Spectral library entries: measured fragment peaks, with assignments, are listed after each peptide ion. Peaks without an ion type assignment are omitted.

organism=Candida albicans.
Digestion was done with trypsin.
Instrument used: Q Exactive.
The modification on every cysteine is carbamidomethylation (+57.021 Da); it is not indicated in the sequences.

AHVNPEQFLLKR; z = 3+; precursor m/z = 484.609
209.104/42% = b2; 308.171/15% = b3
416.301/19% = y3; 422.214/50% = b4
529.381/43% = y4; 566.307/9% = b10-H2O++
648.311/19% = b6; 676.451/51% = y5
776.378/14% = b7; 787.486/12% = y6-NH3
804.514/49% = y6; 923.448/9% = b8
1030.608/100% = y8; 1144.646/27% = y9
1380.783/35% = y11; 1451.806/44% = p
Conf.: almost certain, 99%

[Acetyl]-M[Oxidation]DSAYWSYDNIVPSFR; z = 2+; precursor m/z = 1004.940
159.091/3% = Imm-W; 175.119/6% = y1
190.053/18% = b1; 305.080/10% = b2
374.103/19% = b3-H2O; 392.113/6% = b3
409.224/3% = y3; 437.167/2% = int(DSAY)
445.139/39% = b4-H2O; 463.149/26% = b4
488.266/3% = y4-H2O; 489.249/6% = y4-NH3
506.273/100% = y4; 605.342/27% = y5
626.215/17% = b5; 832.474/18% = y7
947.500/8% = y8; 1110.561/12% = y9
1197.591/46% = y10; 1383.666/40% = y11
1546.717/9% = y12
Conf.: almost certain, 99%